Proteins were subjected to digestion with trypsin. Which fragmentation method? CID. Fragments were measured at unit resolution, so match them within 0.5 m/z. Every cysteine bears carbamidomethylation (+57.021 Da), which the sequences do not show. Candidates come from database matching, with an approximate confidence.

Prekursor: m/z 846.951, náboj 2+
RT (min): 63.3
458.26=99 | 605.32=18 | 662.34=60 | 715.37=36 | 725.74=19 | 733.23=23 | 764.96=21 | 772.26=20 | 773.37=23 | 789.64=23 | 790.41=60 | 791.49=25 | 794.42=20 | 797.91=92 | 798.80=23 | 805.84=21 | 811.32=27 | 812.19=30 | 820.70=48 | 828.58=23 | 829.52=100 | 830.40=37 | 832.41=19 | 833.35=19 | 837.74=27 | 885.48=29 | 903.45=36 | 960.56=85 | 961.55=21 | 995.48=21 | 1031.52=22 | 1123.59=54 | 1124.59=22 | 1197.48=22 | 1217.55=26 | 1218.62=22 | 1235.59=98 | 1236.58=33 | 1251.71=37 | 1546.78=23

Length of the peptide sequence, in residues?
The peptide has 15 residues.

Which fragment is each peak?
[(458.26, "y4"), (605.32, "y5"), (662.34, "y6"), (790.41, "y7"), (960.56, "y9"), (1123.59, "y10"), (1251.71, "y11"), (725.74, "y13 2+"), (733.23, "b6"), (1031.52, "b9"), (1235.59, "b11"), (1546.78, "b14"), (715.37, "b6-H2O"), (772.26, "b7-H2O"), (1217.55, "b11-H2O"), (773.37, "b7-NH3 or y7-NH3"), (885.48, "b8-H2O or y8-H2O"), (903.45, "y8 or b8"), (837.74, "precursor-H2O 2+"), (791.49, "y7 13C"), (961.55, "y9 13C"), (1124.59, "y10 13C"), (1218.62, "b11-H2O 13C"), (1236.58, "b11 13C")]

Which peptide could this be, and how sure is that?
ELAQQYGIQGFPTIK (99%)